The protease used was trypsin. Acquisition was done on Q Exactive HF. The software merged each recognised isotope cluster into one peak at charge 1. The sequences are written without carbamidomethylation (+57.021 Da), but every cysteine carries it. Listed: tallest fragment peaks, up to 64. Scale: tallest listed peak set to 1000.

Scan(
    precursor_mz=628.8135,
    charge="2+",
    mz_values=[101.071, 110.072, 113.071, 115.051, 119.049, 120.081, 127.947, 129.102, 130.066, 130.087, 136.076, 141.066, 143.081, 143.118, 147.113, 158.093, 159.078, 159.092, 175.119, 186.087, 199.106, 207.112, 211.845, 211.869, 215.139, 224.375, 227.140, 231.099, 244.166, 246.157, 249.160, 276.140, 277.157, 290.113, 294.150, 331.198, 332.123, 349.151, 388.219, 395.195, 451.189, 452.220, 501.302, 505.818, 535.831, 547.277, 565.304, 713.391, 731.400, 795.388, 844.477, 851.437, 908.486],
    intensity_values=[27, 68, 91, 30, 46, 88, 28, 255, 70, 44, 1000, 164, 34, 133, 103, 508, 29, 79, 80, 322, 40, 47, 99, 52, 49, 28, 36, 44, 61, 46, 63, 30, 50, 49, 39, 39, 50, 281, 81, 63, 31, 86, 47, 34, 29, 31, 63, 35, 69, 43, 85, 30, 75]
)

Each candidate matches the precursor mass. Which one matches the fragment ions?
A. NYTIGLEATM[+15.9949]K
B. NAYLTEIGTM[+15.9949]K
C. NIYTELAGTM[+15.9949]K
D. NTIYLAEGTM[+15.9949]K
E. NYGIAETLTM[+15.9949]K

Option B. Per candidate, the matched b and y ions number 3 for A, 9 for B, 4 for C, 4 for D and 3 for E.

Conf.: 99%
Identified fragments: 136.076 is Imm-Y | 158.093 is a2 | 186.087 is b2 | 349.151 is b3 | 129.102 is y1-H2O | 141.066 is int GT-H2O | 147.113 is y1 | 452.220 is y4 | 844.477 is y8-CH4SO | 388.219 is y4-CH4SO | 908.486 is y8 | 249.160 is int YL-CO | 395.195 is y3 | 565.304 is y5 | 277.157 is int YL | 332.123 is b3-NH3 | 215.139 is int LT | 501.302 is y5-CH4SO | 231.099 is int TE | 130.087 is y1-NH3 | 795.388 is y7 | 294.150 is y2 | 331.198 is y3-CH4SO | 276.140 is y2-H2O | 159.078 is int GT